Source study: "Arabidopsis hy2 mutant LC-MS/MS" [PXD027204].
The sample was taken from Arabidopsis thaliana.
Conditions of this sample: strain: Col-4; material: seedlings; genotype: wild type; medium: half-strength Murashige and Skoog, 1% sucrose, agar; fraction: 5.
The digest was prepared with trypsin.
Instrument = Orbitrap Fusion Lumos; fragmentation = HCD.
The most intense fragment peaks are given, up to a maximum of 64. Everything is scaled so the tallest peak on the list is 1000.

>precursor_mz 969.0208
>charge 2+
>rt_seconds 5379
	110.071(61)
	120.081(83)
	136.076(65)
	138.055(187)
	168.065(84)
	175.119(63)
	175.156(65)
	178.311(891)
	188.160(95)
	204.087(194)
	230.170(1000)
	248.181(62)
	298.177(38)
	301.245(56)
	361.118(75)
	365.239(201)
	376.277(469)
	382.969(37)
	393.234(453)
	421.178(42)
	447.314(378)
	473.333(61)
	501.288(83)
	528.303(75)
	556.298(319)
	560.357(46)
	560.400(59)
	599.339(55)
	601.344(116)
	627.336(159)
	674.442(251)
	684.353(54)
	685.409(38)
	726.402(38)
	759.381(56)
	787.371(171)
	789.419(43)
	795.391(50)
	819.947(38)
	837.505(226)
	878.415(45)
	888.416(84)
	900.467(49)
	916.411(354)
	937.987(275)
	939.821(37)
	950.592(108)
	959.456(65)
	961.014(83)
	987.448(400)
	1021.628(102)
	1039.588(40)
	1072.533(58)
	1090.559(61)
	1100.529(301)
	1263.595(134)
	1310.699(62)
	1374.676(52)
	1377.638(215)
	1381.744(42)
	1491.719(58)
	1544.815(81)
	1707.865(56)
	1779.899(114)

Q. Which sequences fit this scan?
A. [TMT6plex]-YYAC[Carbamidomethyl]EALYNIAK[TMT6plex], probability 0.99

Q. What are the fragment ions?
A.
y1	376.277
y2	447.314
y3	560.400
y4	674.442
y5	837.505
y6	950.592
y7	1021.628
y9	1310.699
y10	1381.744
y11	1544.815
b1	393.234
b2	556.298
b3	627.336
b4	787.371
b5	916.411
b6	987.448
b7	1100.529
b8	1263.595
b9	1377.638
a1	365.239
a2	528.303
a3	599.339
a5	888.416
a6	959.456
a7	1072.533
int AC[Carbamidomethyl]E	361.118
imm. Y	136.076
tag ion	230.170

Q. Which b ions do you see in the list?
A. b1, b2, b3, b4, b5, b6, b7, b8 and b9.